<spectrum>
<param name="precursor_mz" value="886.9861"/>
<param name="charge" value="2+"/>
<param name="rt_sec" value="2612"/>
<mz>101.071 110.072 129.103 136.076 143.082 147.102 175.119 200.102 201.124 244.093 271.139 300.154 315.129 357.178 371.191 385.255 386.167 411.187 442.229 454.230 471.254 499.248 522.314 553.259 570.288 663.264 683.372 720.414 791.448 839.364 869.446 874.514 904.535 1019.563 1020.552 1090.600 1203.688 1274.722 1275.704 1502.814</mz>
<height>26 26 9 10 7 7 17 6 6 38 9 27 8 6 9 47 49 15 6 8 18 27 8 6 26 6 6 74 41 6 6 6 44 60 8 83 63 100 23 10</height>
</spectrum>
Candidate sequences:
1. AAQDIALADLAPTHPIR (confidence 0.99)
PTMs: none
Monoisotopic mass: 1771.9581 Da
Precursor neutral mass: 1771.958 Da
Peak identities: y1+ = 175.119; y3+ = 385.255; y4+ = 522.314; y6+ = 720.414; y7+ = 791.448; y8+ = 904.535; y9+ = 1019.563; y10+ = 1090.600; y11+ = 1203.688; y12+ = 1274.722; b2+ = 143.082; b3+ = 271.139; b4+ = 386.167; b5+ = 499.248; b6+ = 570.288; b7+ = 683.372; b6-NH3+ = 553.259; a5+ = 471.254; int. AQ = 200.102; int. QD = 244.093; int. DIA = 300.154; int. AQD = 315.129; int. QDI = 357.178; int. ALAD = 371.191; immonium Q = 101.071; immonium H = 110.072

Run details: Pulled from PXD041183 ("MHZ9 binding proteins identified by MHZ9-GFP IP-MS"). Sample origin: Oryza sativa. Experimental condition: material: etiolated seedlings; treatment: ethylene; dose: 10 μL/L; time: 8 h ethylene, 2-day-old seedlings; extract: GFP-Trap immunoprecipitation. Peptides were produced with trypsin as the protease. Note that the instrument was Q Exactive.